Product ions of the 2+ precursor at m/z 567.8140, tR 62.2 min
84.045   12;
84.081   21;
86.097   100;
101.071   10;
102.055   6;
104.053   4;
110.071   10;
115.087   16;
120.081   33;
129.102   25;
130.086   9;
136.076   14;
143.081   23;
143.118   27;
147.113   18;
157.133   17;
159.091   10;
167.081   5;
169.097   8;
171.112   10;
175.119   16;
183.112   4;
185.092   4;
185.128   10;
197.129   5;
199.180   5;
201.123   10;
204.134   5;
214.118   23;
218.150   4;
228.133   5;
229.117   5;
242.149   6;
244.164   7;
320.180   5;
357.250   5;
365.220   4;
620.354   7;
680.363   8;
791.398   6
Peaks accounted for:
y1: 147.113
y2: 218.150
y3: 365.220
y6: 680.363
b2: 143.081
b3: 214.118
y1-H2O: 129.102
y1-NH3: 130.086
y2-NH3: 201.123
y7-NH3: 791.398
a2: 115.087
internal AL-CO: 157.133
internal AL: 185.128
internal LQ: 242.149
imm. Q-NH3: 84.045
imm. K-NH3: 84.081
imm. L/I: 86.097
imm. Q: 101.071
imm. F: 120.081
Possible peptides:
1. AAALQLSDFAK [very high, 99%]
PTMs: none
Elemental formula: C51H83N13O16
Mass error: +4.7 ppm
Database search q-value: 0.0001
Protein match: Phosphatase PP2A regulatory subunit A/Splicing factor 3B subunit 1-like HEAT repeat domain-containing protein (PANT1444_LOCUS19572, A0A7S0I228)
Position in protein: 206-216
Protein's organism: Phaeocystis antarctica
Observed mass: 1133.613 Da
Order not fixed by the main ion series: L4-Q5, L6-D8

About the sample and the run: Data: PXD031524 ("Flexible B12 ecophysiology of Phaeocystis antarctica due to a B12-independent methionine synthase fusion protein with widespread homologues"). Sample species: Phaeocystis antarctica. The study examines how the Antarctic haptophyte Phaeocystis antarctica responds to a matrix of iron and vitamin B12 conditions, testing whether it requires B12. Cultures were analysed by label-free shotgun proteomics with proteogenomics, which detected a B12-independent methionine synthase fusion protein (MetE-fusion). The enzyme used for digestion was trypsin. MS/MS acquired on Q Exactive.